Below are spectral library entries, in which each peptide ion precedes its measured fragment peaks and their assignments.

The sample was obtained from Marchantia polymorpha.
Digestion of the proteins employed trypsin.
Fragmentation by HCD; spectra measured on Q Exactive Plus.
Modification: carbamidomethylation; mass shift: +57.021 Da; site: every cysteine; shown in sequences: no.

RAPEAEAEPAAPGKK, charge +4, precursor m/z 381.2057
102.055 829 <E immonium>
110.071 56
112.087 68 <R-NH3 immonium>
129.102 736 <y1-H2O>
130.050 99
130.086 222 <y1-NH3>
136.075 55
141.102 192 <int AP-CO>
147.113 333 <y1>
149.105 130
155.081 204 <int PG>
157.108 73
163.103 159 <b3^2+>
169.097 232 <int AP>
173.092 454 <int EA-CO>
175.119 100
183.076 147 <int EA-H2O>
186.123 112 <int GK>
199.107 94 <int PE-CO>
200.150 127 <a2>
201.087 500 <int EA>
213.626 70
215.144 180 <y4^2+>
223.474 62 <y7^3+>
227.102 108 <int PE>
227.623 70 <b4^2+>
228.145 943 <b2>
240.134 138 <int PAA>
244.165 64
248.160 54
252.134 94
272.123 96 <int AEA>
283.176 398 <int PGK>
301.185 54
312.118 61
325.198 64 <b3>
332.228 96 <y3>
334.707 951 <y7^2+>
343.195 57
372.223 274
390.222 192 <y8-H2O^2+>
409.169 68
426.244 205 <a4>
429.281 878 <y4>
454.240 999 <b4>
454.303 53
458.236 60
465.261 91
465.764 106
479.271 67
497.281 142 <a5>
500.319 245 <y5>
507.263 126 <b5-H2O>
519.284 60
522.302 55 <int PAAPGK>
525.277 442 <b5>
571.355 195 <y6>
632.372 141
636.306 102 <b6-H2O>
654.318 180 <b6>
668.408 721 <y7>
707.341 76 <b7-H2O>
725.348 91
854.392 81 <b8>
Assignment confidence: confident, 99%

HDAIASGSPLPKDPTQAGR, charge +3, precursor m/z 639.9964
101.072 112 <Q immonium>
110.071 999 <H immonium>
120.081 106
129.102 549
130.087 95
132.077 171
136.076 227
141.066 89
147.112 159
157.133 90
175.119 168 <y1>
183.149 126
195.087 186
209.139 99
214.081 89
226.082 111
226.155 354 <int PK>
243.108 239
253.093 581 <b2>
266.386 88
324.129 214 <b3>
341.181 90 <int PKD>
361.166 124 <b8-H2O^2+>
437.214 185 <b4>
469.247 98
473.899 113
485.258 886 <y9^2+>
497.256 99
506.258 108
508.251 116 <b5>
574.645 107
590.320 145 <y11^2+>
600.349 187
619.791 115
629.334 916 <y6>
633.989 169 <parent-H2O^3+>
646.333 124
703.411 142
718.408 148
721.324 316 <b8-H2O>
739.336 449 <b8>
740.326 100
741.391 329 <y15^2+>
744.360 448 <y7>
797.922 94 <y16^2+>
802.478 131
833.451 340 <y17^2+>
872.448 127 <y8>
873.504 131
890.968 154 <y18^2+>
949.471 128 <b10>
950.464 136
969.512 818 <y9>
986.557 123
1020.519 113
1036.581 324
1037.566 142
1065.898 101
1066.939 94
1067.582 92
1069.393 87
1179.635 123 <y11>
1334.607 88
1898.525 115
Assignment confidence: confident, 99%

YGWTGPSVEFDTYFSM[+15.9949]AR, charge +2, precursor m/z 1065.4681
120.080 115 <F immonium>
130.065 113
136.075 454 <Y immonium>
159.091 999 <W immonium>
175.118 249 <y1>
187.086 74
204.086 108
221.090 124 <b2>
244.107 96 <int GW>
246.155 108 <y2>
288.133 85 <int WT>
299.139 228
313.185 76
325.150 79
327.135 84
345.155 76 <int GWT>
361.150 79
379.162 102
391.159 77
407.170 283 <b3>
424.217 139
463.197 99 <y4-NH3>
480.223 303 <y4>
487.142 87
490.208 79 <b4-H2O>
508.217 232 <b4>
537.243 134
547.229 100 <b5-H2O>
565.228 127
627.288 247 <y5>
667.234 86
783.352 259 <y13^2+>
790.351 176 <y6>
811.862 123 <y14^2+>
812.368 172 <y14^2+ isotope>
827.400 124 <y7-CH4SO>
830.373 78 <b8-H2O>
843.308 175
862.378 99 <y15^2+>
891.396 281 <y7>
942.422 122 <y8-CH4SO>
1006.431 300 <y8>
1007.414 80
1084.441 81
1089.494 219 <y9-CH4SO>
1153.495 424 <y9>
1199.477 206
1200.485 275
1218.538 360 <y10-CH4SO>
1282.536 717 <y10>
1298.547 132
1299.550 178
1317.584 81
1381.606 194 <y11>
1382.569 101
1446.601 147
1468.620 105 <y12>
1501.688 282 <y13-CH4SO>
1558.712 281 <y14-CH4SO>
1565.683 462 <y13>
1622.710 400 <y14>
1659.731 116
1723.718 105
1803.726 87
Assignment confidence: confident, 99%